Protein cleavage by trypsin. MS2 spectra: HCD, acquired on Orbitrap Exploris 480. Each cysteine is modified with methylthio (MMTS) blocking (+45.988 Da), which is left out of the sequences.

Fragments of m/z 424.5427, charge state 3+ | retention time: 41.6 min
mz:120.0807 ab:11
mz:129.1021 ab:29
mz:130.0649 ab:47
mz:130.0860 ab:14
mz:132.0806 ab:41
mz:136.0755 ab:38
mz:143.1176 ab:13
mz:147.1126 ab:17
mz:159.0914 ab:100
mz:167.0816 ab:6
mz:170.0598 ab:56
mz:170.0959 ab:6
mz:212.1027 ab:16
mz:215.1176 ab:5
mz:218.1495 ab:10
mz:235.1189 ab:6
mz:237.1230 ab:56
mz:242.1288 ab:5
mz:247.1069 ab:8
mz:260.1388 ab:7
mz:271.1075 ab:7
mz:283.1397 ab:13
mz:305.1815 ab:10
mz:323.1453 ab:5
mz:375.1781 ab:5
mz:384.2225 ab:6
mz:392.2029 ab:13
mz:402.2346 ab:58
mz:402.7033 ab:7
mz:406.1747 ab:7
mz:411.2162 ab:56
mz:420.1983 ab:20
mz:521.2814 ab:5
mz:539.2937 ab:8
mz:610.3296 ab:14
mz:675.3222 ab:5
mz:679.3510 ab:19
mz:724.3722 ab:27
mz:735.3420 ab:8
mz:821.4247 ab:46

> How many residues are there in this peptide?
Residues: 11.

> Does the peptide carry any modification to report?
No modification to report.

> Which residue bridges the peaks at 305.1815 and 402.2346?
The gap comes to 97.0531. The residue that fits is proline (P), residue mass 97.0528.

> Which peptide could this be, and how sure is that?
WTYPNAHPSAK (99%)

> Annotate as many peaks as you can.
{"147.1126": "y1", "218.1495": "y2", "305.1815": "y3", "402.2346": "y4", "539.2937": "y5", "610.3296": "y6", "724.3722": "y7", "821.4247": "y8", "411.2162": "y8++", "129.1021": "y1-H2O", "130.0860": "y1-NH3", "384.2225": "y4-H2O", "521.2814": "y5-H2O", "402.7033": "y8-NH3++", "260.1388": "a2", "212.1027": "internal PN", "235.1189": "internal HP", "283.1397": "internal PNA", "323.1453": "internal NAH", "420.1983": "internal PNAH", "136.0755": "imm Y", "159.0914": "imm W"}

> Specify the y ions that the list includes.
y1, y2, y3, y4, y5, y6, y7 and y8.

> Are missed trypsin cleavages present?
No.

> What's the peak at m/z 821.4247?
The peak at m/z 821.4247 is the ion y8, which here means the last 8 residues (PNAHPSAK), charge 1+.